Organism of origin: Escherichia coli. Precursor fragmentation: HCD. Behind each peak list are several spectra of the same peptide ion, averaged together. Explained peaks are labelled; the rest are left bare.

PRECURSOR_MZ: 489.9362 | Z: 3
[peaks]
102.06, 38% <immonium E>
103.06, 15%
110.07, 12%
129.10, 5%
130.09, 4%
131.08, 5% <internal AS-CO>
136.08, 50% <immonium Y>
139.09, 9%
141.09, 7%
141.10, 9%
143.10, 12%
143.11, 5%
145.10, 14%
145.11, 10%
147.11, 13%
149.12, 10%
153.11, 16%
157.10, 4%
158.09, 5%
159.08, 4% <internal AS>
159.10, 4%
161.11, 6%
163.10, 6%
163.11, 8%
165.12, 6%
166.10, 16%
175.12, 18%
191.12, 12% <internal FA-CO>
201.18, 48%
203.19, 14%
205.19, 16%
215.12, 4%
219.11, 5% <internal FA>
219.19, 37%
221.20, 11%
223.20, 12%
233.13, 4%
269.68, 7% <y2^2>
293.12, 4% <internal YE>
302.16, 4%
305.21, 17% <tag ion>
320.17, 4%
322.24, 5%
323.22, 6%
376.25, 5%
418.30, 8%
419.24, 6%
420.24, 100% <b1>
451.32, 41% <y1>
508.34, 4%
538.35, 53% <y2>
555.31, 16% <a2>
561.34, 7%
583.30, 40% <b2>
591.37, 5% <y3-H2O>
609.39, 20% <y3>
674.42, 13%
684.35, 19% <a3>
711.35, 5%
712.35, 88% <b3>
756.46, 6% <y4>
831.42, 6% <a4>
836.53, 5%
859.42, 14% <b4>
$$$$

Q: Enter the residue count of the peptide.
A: Length: 7 residues.

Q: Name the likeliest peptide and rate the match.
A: (itraq8)-DYEFASK(itraq8), probability 99%

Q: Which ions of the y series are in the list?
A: y1, y2, y3 and y4.

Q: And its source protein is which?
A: Leucine--tRNA ligase (leuS, P07813), residues 345 to 351.